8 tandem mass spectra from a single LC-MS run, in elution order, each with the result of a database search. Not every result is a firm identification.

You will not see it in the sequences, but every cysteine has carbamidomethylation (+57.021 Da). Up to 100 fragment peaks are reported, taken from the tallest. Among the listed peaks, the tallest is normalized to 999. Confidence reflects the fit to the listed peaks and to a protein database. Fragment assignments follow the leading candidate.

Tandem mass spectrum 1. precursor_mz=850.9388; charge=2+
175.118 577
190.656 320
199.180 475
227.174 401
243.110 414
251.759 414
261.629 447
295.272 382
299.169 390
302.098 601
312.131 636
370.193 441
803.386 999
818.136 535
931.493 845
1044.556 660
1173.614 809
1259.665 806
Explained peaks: 175.118 -> y1, 199.180 -> a2, 227.174 -> b2, 302.098 -> int DDA, 803.386 -> y7, 931.493 -> y8, 1044.556 -> y9, 1173.614 -> y10
Match: LLDDAELKDEAALER
Probability: 90%
Modifications: none; Precursor error: +0.1 ppm; From protein: Actin-like protein arp5 (MMYC01_204811, A0A175W782); Protein positions: 365-379; Stretches of unproven order: D3-A5, D9-E14

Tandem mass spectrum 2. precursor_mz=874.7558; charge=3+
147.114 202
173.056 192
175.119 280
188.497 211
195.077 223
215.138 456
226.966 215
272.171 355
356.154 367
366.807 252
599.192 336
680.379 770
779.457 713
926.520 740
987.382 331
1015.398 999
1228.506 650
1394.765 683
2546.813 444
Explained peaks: 173.056 -> int DG, 175.119 -> y1, 272.171 -> y2, 356.154 -> int NPGS, 680.379 -> y6, 779.457 -> y7, 926.520 -> y8, 1015.398 -> b11, 1228.506 -> b13, 1394.765 -> y13
Match: SDGGPKDDDGAVNPGSNLFVTGIHPR
Probability: 90%
Modifications: none; Precursor error: -0.5 ppm; From protein: Serine/arginine-rich splicing factor SR45a (MMYC01_205376, A0A175W3J1); Protein positions: 56-81; Stretches of unproven order: S1-A11, V12-N13, P14-L18, T21-H24

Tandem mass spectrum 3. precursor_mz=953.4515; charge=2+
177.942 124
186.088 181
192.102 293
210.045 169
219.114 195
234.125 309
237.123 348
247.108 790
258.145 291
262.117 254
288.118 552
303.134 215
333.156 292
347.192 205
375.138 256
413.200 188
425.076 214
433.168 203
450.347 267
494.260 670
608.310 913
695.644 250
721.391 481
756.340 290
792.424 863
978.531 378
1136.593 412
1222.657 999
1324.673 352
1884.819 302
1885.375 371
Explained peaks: 219.114 -> int FA, 234.125 -> int NF-CO, 237.123 -> a2, 247.108 -> b2-H2O, 258.145 -> y2-H2O, 262.117 -> int NF, 288.118 -> int TEG, 333.156 -> int NFA, 347.192 -> y3, 433.168 -> b4-H2O, 494.260 -> y4, 721.391 -> y6, 792.424 -> y7, 978.531 -> y9, 1136.593 -> y11, 1324.673 -> y13
Match: YTEGMTSGTSVAINFAEK
Probability: 90%
Modifications: none; Precursor error: +3.1 ppm; From protein: Phosphoenolpyruvate carboxykinase (ATP) (MMYC01_209539, A0A175VS81); Protein positions: 246-263; Stretches of unproven order: Y1-M5, T6-S7, G8-T9, S10-V11, I13-N14, A16-K18

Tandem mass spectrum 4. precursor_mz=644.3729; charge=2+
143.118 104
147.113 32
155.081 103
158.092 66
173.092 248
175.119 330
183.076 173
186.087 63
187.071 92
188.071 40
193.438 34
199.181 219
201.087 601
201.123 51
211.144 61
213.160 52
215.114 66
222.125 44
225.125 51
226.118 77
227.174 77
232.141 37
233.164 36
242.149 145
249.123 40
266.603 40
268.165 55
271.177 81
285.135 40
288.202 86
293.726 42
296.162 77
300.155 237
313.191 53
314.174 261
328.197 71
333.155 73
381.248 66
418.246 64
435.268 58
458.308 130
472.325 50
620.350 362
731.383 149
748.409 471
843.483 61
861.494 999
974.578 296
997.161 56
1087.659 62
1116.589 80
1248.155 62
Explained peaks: 158.092 -> y1-NH3, 173.092 -> a2, 175.119 -> y1, 183.076 -> b2-H2O, 186.087 -> int AN, 199.181 -> int LI-CO, 201.087 -> b2, 227.174 -> int LI, 242.149 -> int LQ, 271.177 -> y2-NH3, 288.202 -> y2, 296.162 -> b3-H2O, 314.174 -> b3, 333.155 -> int ANF, 418.246 -> y3-NH3, 435.268 -> y3, 620.350 -> y5, 731.383 -> y6-NH3, 748.409 -> y6, 861.494 -> y7, 974.578 -> y8, 1087.659 -> y9
Match: EALILQANFLR
Probability: 99%
Modifications: none; Precursor error: -2.7 ppm; From protein: Cytochrome b-c1 complex subunit 2, mitochondrial (MMYC01_202011, A0A175WDA3); Protein positions: 117-127; Stretches of unproven order: E1-A2, A7-N8

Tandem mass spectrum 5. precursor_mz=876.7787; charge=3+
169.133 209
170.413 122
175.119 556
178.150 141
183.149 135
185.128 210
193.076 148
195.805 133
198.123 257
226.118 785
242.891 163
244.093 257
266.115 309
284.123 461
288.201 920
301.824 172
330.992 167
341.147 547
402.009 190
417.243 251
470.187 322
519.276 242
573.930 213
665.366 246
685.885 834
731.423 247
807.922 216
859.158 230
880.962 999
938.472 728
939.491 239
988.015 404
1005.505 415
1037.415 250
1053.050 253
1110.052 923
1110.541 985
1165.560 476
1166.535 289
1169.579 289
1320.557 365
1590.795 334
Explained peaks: 175.119 -> y1, 185.128 -> b2, 198.123 -> int PQ-CO, 226.118 -> int PQ, 244.093 -> int QD, 288.201 -> y2, 341.147 -> int PQD, 417.243 -> y3, 470.187 -> int PQDE, 685.885 -> y11++, 880.962 -> y14++, 938.472 -> y15++, 988.015 -> y16++, 1110.052 -> y18++, 1165.560 -> y19-NH3++
Match: LAPQDEVDFQDALIIEREEEIR
Probability: 90%
Modifications: none; Precursor error: +2.4 ppm; From protein: Syntaxin pep12 (MMYC01_202389, A0A175W872); Protein positions: 170-191; Stretches of unproven order: L1-A2, P3-Q4, D5-E6, F9-D11, A12-E19

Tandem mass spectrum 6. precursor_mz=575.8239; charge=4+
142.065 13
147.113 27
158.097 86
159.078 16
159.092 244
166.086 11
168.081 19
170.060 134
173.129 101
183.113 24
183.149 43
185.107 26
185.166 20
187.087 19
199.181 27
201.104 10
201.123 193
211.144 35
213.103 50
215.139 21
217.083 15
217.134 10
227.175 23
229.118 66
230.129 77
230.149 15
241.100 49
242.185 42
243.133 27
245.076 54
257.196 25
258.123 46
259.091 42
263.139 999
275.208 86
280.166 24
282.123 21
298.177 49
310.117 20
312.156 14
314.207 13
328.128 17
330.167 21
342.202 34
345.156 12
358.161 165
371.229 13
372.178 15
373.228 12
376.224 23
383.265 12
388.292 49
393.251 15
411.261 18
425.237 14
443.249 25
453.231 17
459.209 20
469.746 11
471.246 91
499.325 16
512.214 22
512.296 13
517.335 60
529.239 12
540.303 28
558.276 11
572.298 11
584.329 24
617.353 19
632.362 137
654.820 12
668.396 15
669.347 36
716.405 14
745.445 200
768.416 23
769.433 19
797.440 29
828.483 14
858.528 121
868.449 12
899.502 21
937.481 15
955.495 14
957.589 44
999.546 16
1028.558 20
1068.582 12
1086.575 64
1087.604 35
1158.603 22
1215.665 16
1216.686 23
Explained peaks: 147.113 -> y1, 159.092 -> immonium W, 230.129 -> a2, 257.196 -> y2-H2O, 258.123 -> b2, 275.208 -> y2, 280.166 -> int PLS-H2O, 298.177 -> int PLS, 312.156 -> int SLE-H2O, 314.207 -> int LSL, 330.167 -> int SLE, 342.202 -> int EVI, 345.156 -> b3, 358.161 -> int EEV, 371.229 -> int ELK, 372.178 -> int LEE, 373.228 -> y6++, 388.292 -> y3, 411.261 -> int PLSL, 443.249 -> b8++, 459.209 -> int SLEE, 471.246 -> int LEEV, 499.325 -> y4-H2O, 517.335 -> y4, 529.239 -> b5-H2O, 540.303 -> int PLSLE, 632.362 -> y5, 669.347 -> int PLSLEE, 745.445 -> y6, 858.528 -> y7, 868.449 -> b8-NH3, 955.495 -> b9-NH3, 957.589 -> y8, 1068.582 -> b10-NH3
Match: WASTTKPLSLEEVILDELKK
Probability: 99%
Modifications: none; Precursor error: -0.4 ppm; From protein: Glutathione peroxidase (MMYC01_208534, A0A175W2T3); Protein positions: 148-167; Stretches of unproven order: W1-A2, T4-L8, S9-E12

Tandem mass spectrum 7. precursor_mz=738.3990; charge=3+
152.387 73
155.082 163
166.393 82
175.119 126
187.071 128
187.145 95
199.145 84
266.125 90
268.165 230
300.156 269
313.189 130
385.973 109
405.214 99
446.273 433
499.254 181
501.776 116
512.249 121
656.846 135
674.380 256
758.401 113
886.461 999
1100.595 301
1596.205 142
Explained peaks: 155.082 -> int PG, 175.119 -> y1, 187.071 -> b2, 268.165 -> int IPG, 300.156 -> b3, 313.189 -> int IAQ, 405.214 -> int GIAY, 446.273 -> y4, 499.254 -> b5, 674.380 -> y6, 886.461 -> y8, 1100.595 -> y10
Match: DAIAQIPGIAYTLPDLDATVR
Probability: 90%
Modifications: none; Precursor error: +0.6 ppm; From protein: Putative flavin carrier protein 3 (MMYC01_202176, A0A175W072); Protein positions: 118-138; Stretches of unproven order: D1-A2, A4-Q5, I6-Y11, T12-L13, P14-D15, L16-D17, A18-V20

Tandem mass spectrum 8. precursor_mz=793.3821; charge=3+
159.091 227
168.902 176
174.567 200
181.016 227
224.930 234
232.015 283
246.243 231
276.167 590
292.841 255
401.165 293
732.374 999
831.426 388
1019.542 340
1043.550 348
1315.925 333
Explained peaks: 276.167 -> y2, 401.165 -> b4, 732.374 -> y6, 831.426 -> y7
Match: [+42.0106]-ATDAATGFPCALTLDVPFPDTR
Probability: 60%

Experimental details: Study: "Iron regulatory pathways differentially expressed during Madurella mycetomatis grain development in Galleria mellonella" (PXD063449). Species sampled: Madurella mycetomatis. Conditions of this sample: strain: MM55; material: mycelia; treatment: iron limitation; time: 7 days; medium: iron-deplete yeast nitrogen base with glucose and glutamine, pH 6.5; extract: SDS lysate, FASP tryptic digest. The protease used was trypsin. Recorded with HCD fragmentation (instrument: Q Exactive).